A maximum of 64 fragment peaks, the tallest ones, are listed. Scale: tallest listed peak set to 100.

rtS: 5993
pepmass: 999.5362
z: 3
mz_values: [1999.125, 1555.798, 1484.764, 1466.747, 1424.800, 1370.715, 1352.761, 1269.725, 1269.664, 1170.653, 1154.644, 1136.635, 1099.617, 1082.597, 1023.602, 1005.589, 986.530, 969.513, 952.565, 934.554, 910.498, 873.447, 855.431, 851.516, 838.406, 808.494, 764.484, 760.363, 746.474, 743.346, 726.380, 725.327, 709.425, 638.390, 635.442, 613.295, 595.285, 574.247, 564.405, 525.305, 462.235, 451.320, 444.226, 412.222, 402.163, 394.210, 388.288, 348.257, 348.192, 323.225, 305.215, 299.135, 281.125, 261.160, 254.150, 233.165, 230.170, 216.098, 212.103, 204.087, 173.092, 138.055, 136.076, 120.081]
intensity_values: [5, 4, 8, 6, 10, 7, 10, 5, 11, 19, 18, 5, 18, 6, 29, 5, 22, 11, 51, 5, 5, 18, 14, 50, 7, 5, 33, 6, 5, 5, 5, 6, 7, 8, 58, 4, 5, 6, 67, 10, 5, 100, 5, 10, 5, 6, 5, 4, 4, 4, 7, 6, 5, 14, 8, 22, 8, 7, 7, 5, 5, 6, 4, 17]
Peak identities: 451.320 y1, 564.405 y2, 635.442 y3, 952.565 y6, 851.516 y5, 764.484 y4, 1023.602 y7, 233.165 a2, 986.530 b9, 1170.653 b11, 1099.617 b10, 1154.644 y8, 873.447 b8, 120.081 F immonium, 261.160 b2, 855.431 b8-18, 1269.664 y9, 969.513 b9-17, 525.305 int. PNSII, 412.222 int. ISNP, 1352.761 b13-18, 638.390 int. PNSIIL, 1484.764 y11, 212.103 int. NP, 305.215 tag ion, 1370.715 y10, 216.098 int. NT, 299.135 int. SNP, 760.363 b7, 1082.597 b10-17, 1466.747 y11-18, 934.554 y6-18, 173.092 int. TA, 1136.635 y8-18, 281.125 int. SNP-18, 444.226 b4-18, 462.235 b4, 746.474 y4-18, 1005.589 y7-18, 1269.725 b12, 402.163 int. ANTD, 1555.798 y12, 348.192 b3
What it could be:
1. FISNPNSIILAVTAANTDMATSEALK[TMTpro] | secure, 99%
PTMs: a TMTpro tag on K26
Calculated monoisotopic mass: 2995.5861 Da
Precursor error: +0.2 ppm
Explained intensity: 86%
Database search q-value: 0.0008
Taxon: Rattus norvegicus
Neutral mass: 2995.587 Da

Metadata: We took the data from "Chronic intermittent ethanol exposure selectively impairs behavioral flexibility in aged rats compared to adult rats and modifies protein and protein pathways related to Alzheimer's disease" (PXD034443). organism=Rattus norvegicus. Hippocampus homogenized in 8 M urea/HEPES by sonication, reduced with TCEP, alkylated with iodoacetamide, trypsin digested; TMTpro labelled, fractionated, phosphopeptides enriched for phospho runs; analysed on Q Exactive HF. Sample details: material: hippocampus; time: young adult (8 weeks old at start); tmt mix: ethanol gavage and water gavage rats; fraction: 10. Digestion of the proteins employed trypsin. Source instrument: Q Exactive HF.